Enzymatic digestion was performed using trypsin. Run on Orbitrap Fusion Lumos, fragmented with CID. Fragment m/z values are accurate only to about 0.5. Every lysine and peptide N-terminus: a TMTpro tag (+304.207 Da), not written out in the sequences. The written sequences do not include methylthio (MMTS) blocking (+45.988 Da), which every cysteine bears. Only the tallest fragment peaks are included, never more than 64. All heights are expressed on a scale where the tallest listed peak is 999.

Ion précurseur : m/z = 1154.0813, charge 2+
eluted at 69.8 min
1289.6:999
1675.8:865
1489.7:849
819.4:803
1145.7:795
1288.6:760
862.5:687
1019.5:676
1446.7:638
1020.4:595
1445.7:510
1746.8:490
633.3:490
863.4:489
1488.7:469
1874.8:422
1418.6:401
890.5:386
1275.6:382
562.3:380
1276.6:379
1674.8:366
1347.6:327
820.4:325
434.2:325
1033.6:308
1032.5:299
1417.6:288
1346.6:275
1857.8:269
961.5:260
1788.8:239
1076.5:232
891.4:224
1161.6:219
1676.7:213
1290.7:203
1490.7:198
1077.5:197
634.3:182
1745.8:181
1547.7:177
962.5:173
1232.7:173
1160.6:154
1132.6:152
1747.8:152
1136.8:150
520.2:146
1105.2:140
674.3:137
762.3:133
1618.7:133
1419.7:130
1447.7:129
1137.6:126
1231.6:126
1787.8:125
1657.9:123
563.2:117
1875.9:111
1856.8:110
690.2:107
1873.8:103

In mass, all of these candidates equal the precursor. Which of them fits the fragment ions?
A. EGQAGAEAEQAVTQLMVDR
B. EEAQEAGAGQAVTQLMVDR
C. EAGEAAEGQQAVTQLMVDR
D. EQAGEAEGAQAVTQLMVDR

Option D, EQAGEAEGAQAVTQLMVDR. In terms of matched b and y ions, the counts are 16 for A, 20 for B, 19 for C and 24 for D.

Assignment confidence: firm
Labelled peaks: 434.2 = b1; 520.2 = y4; 562.3 = b2; 563.2 = b2 M+1; 633.3 = y5 or b3; 690.2 = b4; 819.4 = b5; 820.4 = b5 M+1; 862.5 = y7; 863.4 = y7 M+1; 890.5 = b6; 891.4 = b6 M+1; 961.5 = y8; 962.5 = y8 M+1; 1019.5 = b7; 1032.5 = y9; 1076.5 = b8; 1077.5 = b8 M+1; 1160.6 = y10; 1231.6 = y11; 1275.6 = b10; 1276.6 = b10 M+1; 1288.6 = y12; 1346.6 = b11; 1417.6 = y13; 1445.7 = b12; 1488.7 = y14; 1657.9 = b14-NH3 or y16-NH3; 1674.8 = y16; 1745.8 = y17; 1787.8 = b15; 1873.8 = y18